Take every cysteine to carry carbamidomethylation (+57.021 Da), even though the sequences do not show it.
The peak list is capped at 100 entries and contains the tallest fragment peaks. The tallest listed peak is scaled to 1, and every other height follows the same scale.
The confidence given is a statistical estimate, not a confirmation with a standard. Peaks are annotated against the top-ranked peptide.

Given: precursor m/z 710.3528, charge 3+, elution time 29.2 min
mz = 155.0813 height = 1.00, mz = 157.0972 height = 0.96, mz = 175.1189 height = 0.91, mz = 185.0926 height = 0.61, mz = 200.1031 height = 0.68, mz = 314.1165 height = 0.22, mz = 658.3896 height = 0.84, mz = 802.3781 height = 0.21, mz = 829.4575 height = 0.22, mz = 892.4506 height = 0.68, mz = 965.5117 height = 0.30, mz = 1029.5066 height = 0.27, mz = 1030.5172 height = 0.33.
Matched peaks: 157.0972: int(PS-CO), 175.1189: y1, 185.0926: int(PS), 200.1031: b3, 658.3896: y6, 892.4506: y8, 965.5117: y9-CH4SO, 1029.5066: y9, 1030.5172: y9+i
Best candidate: GAAPSM[+15.9949]GSAIAAVHSM[+15.9949]PTSVVR (60%)

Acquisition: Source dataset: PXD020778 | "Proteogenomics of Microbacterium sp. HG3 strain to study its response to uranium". Source species: Microbacterium sp. Peptides were generated by digestion with trypsin. For these measurements the instrument was Q Exactive HF.